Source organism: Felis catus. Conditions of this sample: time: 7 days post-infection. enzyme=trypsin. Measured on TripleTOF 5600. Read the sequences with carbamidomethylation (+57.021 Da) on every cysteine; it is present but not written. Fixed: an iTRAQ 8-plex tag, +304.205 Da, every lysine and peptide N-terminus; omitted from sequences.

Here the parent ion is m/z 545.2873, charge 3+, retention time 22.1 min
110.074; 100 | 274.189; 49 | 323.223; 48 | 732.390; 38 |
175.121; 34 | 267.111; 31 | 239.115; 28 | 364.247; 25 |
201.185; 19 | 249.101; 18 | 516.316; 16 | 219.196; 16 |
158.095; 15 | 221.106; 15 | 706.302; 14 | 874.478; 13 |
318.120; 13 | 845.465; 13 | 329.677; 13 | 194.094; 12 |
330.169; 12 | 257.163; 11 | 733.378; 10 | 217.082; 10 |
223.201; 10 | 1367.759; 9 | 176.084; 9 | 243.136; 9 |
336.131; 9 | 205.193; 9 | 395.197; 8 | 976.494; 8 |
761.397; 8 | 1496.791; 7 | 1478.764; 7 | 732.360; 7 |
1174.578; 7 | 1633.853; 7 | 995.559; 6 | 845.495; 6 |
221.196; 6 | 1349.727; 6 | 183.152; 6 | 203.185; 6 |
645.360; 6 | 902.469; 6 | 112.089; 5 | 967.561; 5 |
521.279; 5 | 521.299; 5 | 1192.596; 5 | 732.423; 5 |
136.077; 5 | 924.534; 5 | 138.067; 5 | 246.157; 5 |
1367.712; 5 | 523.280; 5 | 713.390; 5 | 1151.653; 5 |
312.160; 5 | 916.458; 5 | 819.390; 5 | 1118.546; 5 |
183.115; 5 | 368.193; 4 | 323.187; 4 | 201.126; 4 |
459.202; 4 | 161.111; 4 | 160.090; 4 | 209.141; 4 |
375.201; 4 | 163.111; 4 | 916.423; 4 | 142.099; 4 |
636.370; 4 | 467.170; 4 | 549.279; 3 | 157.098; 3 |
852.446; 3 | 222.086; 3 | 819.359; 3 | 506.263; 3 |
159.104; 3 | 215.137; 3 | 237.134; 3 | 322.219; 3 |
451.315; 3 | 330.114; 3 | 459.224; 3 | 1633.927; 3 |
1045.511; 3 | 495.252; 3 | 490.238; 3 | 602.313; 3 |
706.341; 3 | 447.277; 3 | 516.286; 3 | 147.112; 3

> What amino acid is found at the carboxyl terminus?
That is arginine (R).

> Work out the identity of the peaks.
110.074 = imm. H, 158.095 = y1-NH3, 175.121 = y1, 257.163 = y2-NH3, 274.189 = y2, 323.187 = y5 2+, 329.677 = b3 2+, 330.169 = int. ISE, 395.197 = b4 2+, 495.252 = b6 2+, 516.316 = y4, 523.280 = y9-H2O 2+, 645.360 = y5, 732.390 = y6, 845.465 = y7, 874.478 = a5, 902.469 = b5, 976.494 = y8, 1118.546 = b7, 1174.578 = y10-H2O, 1192.596 = y10, 1633.853 = precursor

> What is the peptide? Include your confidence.
HESMISELEVR (confidence 0.99)

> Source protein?
Myosin heavy chain 11 (MYH11, A0ABI7XLU1), residues 1039 to 1049.

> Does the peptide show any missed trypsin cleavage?
No, none.